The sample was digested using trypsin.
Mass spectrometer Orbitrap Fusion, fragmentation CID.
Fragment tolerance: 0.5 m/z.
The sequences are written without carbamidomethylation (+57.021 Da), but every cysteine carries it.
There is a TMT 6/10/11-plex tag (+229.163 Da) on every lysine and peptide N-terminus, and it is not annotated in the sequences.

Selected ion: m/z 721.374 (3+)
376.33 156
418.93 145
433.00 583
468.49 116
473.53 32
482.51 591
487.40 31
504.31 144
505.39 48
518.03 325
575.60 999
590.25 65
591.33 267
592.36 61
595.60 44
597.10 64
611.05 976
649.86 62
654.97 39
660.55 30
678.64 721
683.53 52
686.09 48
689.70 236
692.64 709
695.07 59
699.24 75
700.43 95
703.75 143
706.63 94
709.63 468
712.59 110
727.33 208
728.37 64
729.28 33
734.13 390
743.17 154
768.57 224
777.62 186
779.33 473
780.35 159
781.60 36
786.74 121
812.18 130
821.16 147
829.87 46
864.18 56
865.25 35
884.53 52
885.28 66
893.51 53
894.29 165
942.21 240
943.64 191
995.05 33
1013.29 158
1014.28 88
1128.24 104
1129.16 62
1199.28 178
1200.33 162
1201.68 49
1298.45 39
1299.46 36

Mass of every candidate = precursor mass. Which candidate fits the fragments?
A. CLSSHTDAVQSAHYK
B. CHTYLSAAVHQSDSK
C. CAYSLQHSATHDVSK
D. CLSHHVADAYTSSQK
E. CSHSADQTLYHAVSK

Candidate D.

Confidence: firm, 99%
Fragment matches: 376.33 = y1 | 433.00 = b5++ | 482.51 = b6++ | 504.31 = y2 | 505.39 = y2 iso1 | 518.03 = b7++ | 575.60 = b8++ | 590.25 = b3 | 591.33 = y3 | 592.36 = y3 iso1 | 611.05 = b9++ | 649.86 = y10++ | 678.64 = y4 | 692.64 = b10++ | 727.33 = b4 | 728.37 = b4 iso1 | 734.13 = b11-H2O++ | 743.17 = b11++ | 779.33 = y5 | 780.35 = y5 iso1 | 786.74 = y12++ or b12++ | 829.87 = b13++ | 864.18 = b5 | 865.25 = b5 iso1 | 894.29 = b14++ | 942.21 = y6 | 1013.29 = y7 | 1014.28 = y7 iso1 | 1298.45 = y10 | 1299.46 = y10 iso1